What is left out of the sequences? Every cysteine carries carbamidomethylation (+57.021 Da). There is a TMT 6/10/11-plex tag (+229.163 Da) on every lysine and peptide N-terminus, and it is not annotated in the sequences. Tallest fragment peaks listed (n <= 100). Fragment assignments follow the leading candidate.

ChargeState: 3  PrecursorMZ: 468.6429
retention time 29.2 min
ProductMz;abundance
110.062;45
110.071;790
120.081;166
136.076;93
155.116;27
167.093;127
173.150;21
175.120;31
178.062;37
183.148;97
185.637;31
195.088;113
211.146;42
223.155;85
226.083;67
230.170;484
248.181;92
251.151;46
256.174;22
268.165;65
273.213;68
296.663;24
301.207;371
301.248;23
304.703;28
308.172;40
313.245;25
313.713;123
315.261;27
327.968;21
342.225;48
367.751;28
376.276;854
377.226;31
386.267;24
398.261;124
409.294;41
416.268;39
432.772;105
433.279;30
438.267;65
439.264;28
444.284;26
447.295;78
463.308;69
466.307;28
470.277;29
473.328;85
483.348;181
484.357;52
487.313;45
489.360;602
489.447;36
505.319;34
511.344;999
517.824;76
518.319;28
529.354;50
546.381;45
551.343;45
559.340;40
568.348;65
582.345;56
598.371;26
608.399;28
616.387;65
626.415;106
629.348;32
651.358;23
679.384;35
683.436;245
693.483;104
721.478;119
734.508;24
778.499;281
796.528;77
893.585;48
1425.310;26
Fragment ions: y1 +K (376.276), y2 +I (489.360), y3 +H (626.415), y3^2+ (313.713), y4 +G (683.436), y4^2+ (342.225), y5 +L (796.528), y6 +P (893.585), y6^2+ (447.295), b1 +A (301.207), b2 +P (398.261), b3 +L (511.344), b4 +P (608.399), b5 +L (721.478), b6 +G (778.499), a1 (273.213), a3 (483.348), a5 (693.483), internal-GH-CO (167.093), internal-GH (195.088), internal-HI-CO (223.155), internal-HI (251.151), internal-PLG (268.165), internal-LGH (308.172), imm H (110.071), whole tag (230.170)
First choice: APLPLGHIK
Estimated probability: 0.99
Monoisotopic mass: 1402.9066 Da
Matched intensity: 73%
Bonds covered: 8 of 8
Protein's organism: Homo sapiens
Measured neutral mass: 1402.907 Da
Residues whose order the peaks leave open: none

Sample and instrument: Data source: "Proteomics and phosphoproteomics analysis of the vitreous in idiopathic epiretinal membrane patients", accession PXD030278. Organism: Homo sapiens. Conditions of this sample: material: vitreous humor. The digesting enzyme was trypsin. Fragmentation was carried out by HCD, with Orbitrap Exploris 480 as the instrument.